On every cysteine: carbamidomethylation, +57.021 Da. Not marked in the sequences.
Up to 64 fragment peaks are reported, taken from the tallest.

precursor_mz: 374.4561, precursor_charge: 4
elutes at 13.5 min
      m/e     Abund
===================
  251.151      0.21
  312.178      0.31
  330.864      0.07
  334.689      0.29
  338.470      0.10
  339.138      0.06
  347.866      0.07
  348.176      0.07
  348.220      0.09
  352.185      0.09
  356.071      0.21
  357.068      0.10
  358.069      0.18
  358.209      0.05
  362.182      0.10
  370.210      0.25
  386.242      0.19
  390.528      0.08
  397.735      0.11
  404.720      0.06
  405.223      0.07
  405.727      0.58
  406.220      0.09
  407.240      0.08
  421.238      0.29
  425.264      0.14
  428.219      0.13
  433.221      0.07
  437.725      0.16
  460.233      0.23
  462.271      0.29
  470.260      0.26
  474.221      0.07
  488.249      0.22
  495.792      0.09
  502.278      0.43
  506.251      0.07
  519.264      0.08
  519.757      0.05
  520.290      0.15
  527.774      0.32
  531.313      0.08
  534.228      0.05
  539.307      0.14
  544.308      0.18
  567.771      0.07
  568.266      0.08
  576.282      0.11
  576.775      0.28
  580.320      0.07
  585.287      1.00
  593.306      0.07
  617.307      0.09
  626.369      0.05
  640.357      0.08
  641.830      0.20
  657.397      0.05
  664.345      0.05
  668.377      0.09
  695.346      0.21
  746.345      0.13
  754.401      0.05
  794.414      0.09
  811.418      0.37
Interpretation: LVIDDKGNTNLHR
Estimated confidence: almost certain
Competing matches: none close
Elemental formula: C63H107N21O21 | Precursor mass error: +0.2 ppm | Intensity explained: 36% | Cleavages seen: 10 of 12 | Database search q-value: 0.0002 | From protein: Large ribosomal subunit protein uL4 (rplD, Q1D774) | Taxon: Myxococcus xanthus | Specificity: one end was not made by the enzyme | Order not fixed by the main ion series: L1-V2, H12-R13
Assignments: 312.178 y2, 425.264 y3, 539.307 y4, 640.357 y5, 754.401 y6, 811.418 y7, 470.260 y8^2, 527.774 y9^2, 352.185 y9^3, 585.287 y10^2, 390.528 y10^3, 641.830 y11^2, 428.219 y11^3, 519.264 y9-NH3^2, 576.282 y10-H2O^2, 576.775 y10-NH3^2

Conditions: Taxonomy: Myxococcus xanthus DK 1622. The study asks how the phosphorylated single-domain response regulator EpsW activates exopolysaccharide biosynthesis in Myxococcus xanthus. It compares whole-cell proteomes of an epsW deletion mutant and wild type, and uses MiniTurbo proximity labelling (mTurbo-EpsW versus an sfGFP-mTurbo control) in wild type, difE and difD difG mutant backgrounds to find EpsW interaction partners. Conditions of this sample: strain: DK1622 background; material: cells. The digestion used trypsin. The fragmentation method was HCD, and the measurements were made on Orbitrap Exploris 480.